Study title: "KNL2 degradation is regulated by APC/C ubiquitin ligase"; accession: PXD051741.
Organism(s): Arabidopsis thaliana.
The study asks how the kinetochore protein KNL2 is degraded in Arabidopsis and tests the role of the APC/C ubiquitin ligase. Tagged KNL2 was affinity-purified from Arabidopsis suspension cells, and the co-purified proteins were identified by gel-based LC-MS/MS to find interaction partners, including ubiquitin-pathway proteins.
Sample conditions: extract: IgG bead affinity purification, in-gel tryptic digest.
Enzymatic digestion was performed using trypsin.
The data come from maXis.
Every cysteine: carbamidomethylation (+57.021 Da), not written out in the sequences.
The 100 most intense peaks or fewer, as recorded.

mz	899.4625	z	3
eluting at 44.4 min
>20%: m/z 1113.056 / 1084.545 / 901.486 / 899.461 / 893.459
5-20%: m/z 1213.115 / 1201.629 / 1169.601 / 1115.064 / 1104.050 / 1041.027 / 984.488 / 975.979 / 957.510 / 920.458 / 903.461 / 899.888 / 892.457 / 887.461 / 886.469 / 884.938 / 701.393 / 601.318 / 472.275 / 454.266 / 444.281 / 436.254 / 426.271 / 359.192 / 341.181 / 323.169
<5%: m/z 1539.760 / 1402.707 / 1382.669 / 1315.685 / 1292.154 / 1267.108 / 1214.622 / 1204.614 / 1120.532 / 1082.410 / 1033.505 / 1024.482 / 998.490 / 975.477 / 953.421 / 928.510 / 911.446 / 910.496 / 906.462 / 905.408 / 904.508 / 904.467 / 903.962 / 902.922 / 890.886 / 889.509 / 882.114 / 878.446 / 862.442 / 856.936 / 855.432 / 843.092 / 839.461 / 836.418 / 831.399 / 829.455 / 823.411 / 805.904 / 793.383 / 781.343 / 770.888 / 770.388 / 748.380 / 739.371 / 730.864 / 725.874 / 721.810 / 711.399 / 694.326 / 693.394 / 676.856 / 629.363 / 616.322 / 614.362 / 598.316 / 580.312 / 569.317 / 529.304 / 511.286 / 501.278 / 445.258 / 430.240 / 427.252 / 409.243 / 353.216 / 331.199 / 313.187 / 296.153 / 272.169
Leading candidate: LGTSIGSLQAGTAHSNPFAGQSLASAPR
Estimated confidence: very high
Next best: none
Formula: C115H186N36O39
Matched intensity: 72%
Bond coverage: 21 of 27
Neutral mass: 2695.366 Da
Order not shown by the fragments: G2-S4, G11-T12, P17-F18, S25-A26, P27-R28
Fragment matches: y2 = 272.169 | internal LQA = 313.187 | a4 = 331.199 | b4-H2O = 341.181 | b4 = 359.192 | y4 = 430.240 | a5 = 444.281 | b5-H2O = 454.266 | b5 = 472.275 | y5 = 501.278 | b6-H2O = 511.286 | b6 = 529.304 | b7-H2O = 598.316 | y12(2+) = 601.318 | y6 = 614.362 | b7 = 616.322 | y7 = 701.393 | b8-H2O = 711.399 | b16-H2O(2+) = 739.371 | b16(2+) = 748.380 | y15(2+) = 770.388 | y15(2+) M+1 = 770.888 | y16(2+) = 805.904 | y8 = 829.455 | b9-H2O = 839.461 | y18(2+) = 884.938 | y9 = 886.469 | prec-H2O(3+) = 893.459 | prec(3+) = 899.461 | b10-H2O = 910.496 | y19-H2O(2+) = 911.446 | y19(2+) = 920.458 | b10 = 928.510 | y10 = 957.510 | y20-H2O(2+) = 975.477 | y20-NH3(2+) = 975.979 | y20(2+) = 984.488 | b21(2+) = 998.490 | b22-NH3(2+) = 1033.505 | y21(2+) = 1041.027 | y22(2+) = 1084.545 | y23-H2O(2+) = 1104.050 | y23(2+) = 1113.056 | y24(2+) = 1169.601 | y12 = 1201.629 | b26(2+) = 1213.115 | y27(2+) = 1292.154 | y13 = 1315.685 | y14 = 1402.707 | y15 = 1539.760